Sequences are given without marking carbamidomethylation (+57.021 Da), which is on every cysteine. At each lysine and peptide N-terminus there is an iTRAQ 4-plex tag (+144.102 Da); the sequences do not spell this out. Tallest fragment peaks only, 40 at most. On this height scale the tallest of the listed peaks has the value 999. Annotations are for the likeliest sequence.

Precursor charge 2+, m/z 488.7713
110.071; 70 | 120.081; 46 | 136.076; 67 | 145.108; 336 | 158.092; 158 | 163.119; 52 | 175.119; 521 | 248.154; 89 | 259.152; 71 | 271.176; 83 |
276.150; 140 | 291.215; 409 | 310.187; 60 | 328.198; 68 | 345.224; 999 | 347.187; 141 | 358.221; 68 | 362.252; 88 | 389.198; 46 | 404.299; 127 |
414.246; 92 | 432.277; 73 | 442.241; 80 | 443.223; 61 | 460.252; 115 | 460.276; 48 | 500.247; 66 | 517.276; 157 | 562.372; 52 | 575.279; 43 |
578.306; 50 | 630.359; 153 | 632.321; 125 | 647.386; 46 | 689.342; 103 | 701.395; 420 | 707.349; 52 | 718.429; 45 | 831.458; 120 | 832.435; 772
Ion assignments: 175.12 -> y1 +R; 345.22 -> y3 +GL; 460.25 -> y4 +N[+0.9840]; 517.28 -> y5 +G; 630.36 -> y6 +L; 701.40 -> y7 +A; 276.15 -> b1 +M; 347.19 -> b2 +A; 460.28 -> b3 +L; 632.32 -> b5 +GN[+0.9840]; 689.34 -> b6 +G; 158.09 -> y1-NH3; 271.18 -> y2-NH3; 328.20 -> y3-NH3; 442.24 -> y4-H2O; 443.22 -> y4-NH3; 500.25 -> y5-NH3; 248.15 -> a1; 432.28 -> a3; 145.11 -> whole tag
Likeliest peptide: MALGN[+0.9840]GLR (99%)
PTMs: deamidation on N5
Chemical formula: C38[13C]3H73N12[15N]O12S
Precursor error: -1.3 ppm
Matched intensity: 62%
Bonds covered: 7 of 7
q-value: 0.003
From protein: Long-chain fatty acid transport protein 4 (Slc27a4, Q91VE0)
Position in protein: 357-364
Species: Mus musculus
Measured neutral mass: 975.528 Da

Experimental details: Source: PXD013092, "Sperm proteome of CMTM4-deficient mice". Derived from Mus musculus. The sample: material: sperm; itraq mix: Cmtm4 knockout and wild type. Digestion of the proteins employed trypsin. Measured on Q Exactive.